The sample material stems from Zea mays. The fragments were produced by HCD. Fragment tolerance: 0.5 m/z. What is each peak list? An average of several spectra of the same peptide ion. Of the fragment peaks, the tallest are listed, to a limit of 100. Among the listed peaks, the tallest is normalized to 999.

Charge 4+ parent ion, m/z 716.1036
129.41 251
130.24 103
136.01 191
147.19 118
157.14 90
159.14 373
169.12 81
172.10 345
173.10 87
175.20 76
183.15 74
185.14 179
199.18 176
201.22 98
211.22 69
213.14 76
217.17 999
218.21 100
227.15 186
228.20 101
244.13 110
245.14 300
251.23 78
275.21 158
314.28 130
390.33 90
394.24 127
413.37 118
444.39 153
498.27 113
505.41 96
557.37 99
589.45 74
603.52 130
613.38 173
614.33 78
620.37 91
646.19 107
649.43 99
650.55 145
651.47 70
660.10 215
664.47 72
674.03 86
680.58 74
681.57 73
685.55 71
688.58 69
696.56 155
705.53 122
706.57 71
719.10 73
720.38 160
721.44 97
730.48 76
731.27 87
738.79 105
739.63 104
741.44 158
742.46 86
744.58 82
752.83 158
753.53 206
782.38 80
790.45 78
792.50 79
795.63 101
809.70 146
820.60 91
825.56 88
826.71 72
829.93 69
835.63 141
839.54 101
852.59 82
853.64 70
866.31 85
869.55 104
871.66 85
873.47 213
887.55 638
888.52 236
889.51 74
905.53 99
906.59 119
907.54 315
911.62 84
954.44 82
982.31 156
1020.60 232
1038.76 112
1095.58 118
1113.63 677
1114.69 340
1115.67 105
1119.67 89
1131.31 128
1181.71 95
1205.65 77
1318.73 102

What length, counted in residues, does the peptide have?
The peptide has 24 residues.

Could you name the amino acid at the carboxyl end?
K, lysine.

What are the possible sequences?
MLLNEGQIHLFEHWPEPGIDDDKK (99%)

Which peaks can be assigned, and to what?
  147.19 y1+
  159.14 immonium W
  217.17 a2+
  227.15 b2-H2O+
  245.14 b2+
  275.21 y2+
  390.33 y3+
  444.39 y8++ or a4+
  505.41 y4+
  557.37 y10++
  620.37 y5+
  650.55 y11++
  719.10 y12++
  790.45 y7+
  835.63 y21+++
  869.55 y8-H2O+
  873.47 y22+++
  887.55 y8+
  888.52 y8+ 13C
  982.31 y16++
  1038.76 y17++
  1095.58 y10-H2O+
  1113.63 y10+
  1114.69 y10+ 13C
  1131.31 y19++

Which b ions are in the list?
b2.

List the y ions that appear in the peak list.
y1, y2, y3, y4, y5, y7, y8, y10, y11, y12, y16, y17, y19, y21 and y22.

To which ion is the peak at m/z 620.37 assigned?
That peak, m/z 620.37, is y5+: the last 5 residues (DDDKK), charge 1+.